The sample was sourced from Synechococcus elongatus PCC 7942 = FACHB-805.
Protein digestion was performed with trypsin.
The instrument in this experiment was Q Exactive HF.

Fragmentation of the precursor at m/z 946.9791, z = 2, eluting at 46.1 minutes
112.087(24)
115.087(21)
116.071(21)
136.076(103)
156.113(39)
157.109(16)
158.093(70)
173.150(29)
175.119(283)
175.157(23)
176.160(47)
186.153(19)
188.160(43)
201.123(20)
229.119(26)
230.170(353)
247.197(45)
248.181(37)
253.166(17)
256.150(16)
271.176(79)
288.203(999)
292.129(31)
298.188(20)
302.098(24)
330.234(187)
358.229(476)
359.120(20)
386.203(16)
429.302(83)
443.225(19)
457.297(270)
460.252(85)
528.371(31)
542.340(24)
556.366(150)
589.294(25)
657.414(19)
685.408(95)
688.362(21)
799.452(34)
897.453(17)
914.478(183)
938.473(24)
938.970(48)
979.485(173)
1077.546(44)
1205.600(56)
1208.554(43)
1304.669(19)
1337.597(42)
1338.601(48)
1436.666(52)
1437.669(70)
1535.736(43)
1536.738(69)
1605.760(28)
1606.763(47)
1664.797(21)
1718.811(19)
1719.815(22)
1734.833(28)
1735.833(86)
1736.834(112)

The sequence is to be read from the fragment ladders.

For the precursor at m/z 946.9791 in charge state 2+, the neutral mass is 1891.944 Da.

y ladder, starting at 19.018 for water plus a proton, read from the C-terminus:
y1 175.119: +156.101 = R
y2 288.203: +113.084 = L/I
y4 460.252: +172.049 = a gap consistent with D + G
y5 589.294: +129.042 = E
y6 688.362: +99.068 = V
y8 979.485: +291.123 = a gap consistent with Q + Y
y10 1208.554: +229.069 = a gap consistent with D + N
y11 1337.597: +129.043 = E
y12 1436.666: +99.069 = V
y13 1535.736: +99.070 = V
Taking the last y ion from MH+ leaves 357.21 = Q with the terminal +229.16

b ladder from the N-terminus, baseline proton = 1.007:
b1 358.229: +357.222 = Q with the terminal +229.16
b2 457.297: +99.068 = V
b3 556.366: +99.069 = V
b4 685.408: +129.042 = E
b5 799.452: +114.044 = N
b6 914.478: +115.026 = D
b7 1077.546: +163.068 = Y
b8 1205.600: +128.054 = Q
b9 1304.669: +99.069 = V
b ion 1605.760: +301.091 = a gap consistent with D + W
From the last b ion up to MH+ less water: 269.18 = a gap consistent with L/I + R

So far the sequence reads (tmt)-QVVENDYQVE[172.049]LR, with masses in place of the unread parts. I and L are not distinguished.

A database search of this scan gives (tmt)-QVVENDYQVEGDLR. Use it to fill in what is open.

GD accounts for the 172.049 gap (calc. 172.048).
The peptide's calculated mass is 1891.948 Da.

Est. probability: 0.99
Identified fragments: y1 175.119; y2 288.203; y4 460.252; y5 589.294; y6 688.362; y8 979.485; y10 1208.554; y11 1337.597; y12 1436.666; y13 1535.736; b1 358.229; b2 457.297; b3 556.366; b4 685.408; b5 799.452; b6 914.478; b7 1077.546; b8 1205.600; b9 1304.669; b12 1605.760; y1-H2O 157.109; y1-NH3 158.093; y2-NH3 271.176; y3-NH3 386.203; y4-NH3 443.225; b6-NH3 897.453; a1 330.234; a2 429.302; a3 528.371; a4 657.414; precursor-NH3²⁺ 938.473; int VE-CO 201.123; int VE 229.119; int YQ 292.129; int EGD 302.098; int END 359.120; imm R-NH3 112.087; imm Y 136.076; intact tag 230.170; precursor-NH3²⁺+i 938.970; y11+i 1338.601; y12+i 1437.669; y13+i 1536.738; b12+i 1606.763